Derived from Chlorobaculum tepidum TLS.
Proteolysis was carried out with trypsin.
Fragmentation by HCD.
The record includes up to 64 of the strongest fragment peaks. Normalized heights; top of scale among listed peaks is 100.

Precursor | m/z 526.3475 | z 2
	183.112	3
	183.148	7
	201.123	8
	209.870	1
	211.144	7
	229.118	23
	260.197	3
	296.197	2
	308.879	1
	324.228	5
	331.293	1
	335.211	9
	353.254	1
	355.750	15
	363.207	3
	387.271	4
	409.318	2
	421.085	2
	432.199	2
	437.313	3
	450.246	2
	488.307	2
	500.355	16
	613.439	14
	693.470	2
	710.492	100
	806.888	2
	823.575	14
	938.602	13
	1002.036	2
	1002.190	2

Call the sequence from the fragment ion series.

The precursor at m/z 526.3475, charge 2+, has a neutral mass of 1050.680 Da.

The y ions, taken from the C-terminus, build up from water plus a proton (19.018):
y ion 387.271: +368.253 = a stretch of undetermined residues
y ion 500.355: +113.084 = L/I
y ion 613.439: +113.084 = L/I
y ion 710.492: +97.053 = P
y ion 823.575: +113.083 = L/I
y ion 938.602: +115.027 = D
Whole peptide (MH+) minus the last y ion: 113.09 = L/I

Sequence with mass gaps: LDLPLL<368.253>. L is written for L/I.

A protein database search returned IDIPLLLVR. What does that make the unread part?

LVR weighs 368.254, for the gap of 368.253.
Its calculated mass is 1050.680 Da, and the precursor gives 1050.680.

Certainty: 99%
Ion assignments:
- 183.148: int(IP-CO)
- 201.123: a2+
- 211.144: int(IP)
- 229.118: b2+
- 324.228: int(IPL)
- 355.750: y6++
- 387.271: y3+
- 437.313: int(IPLL)
- 500.355: y4+
- 613.439: y5+
- 693.470: y6-NH3+
- 710.492: y6+
- 823.575: y7+
- 938.602: y8+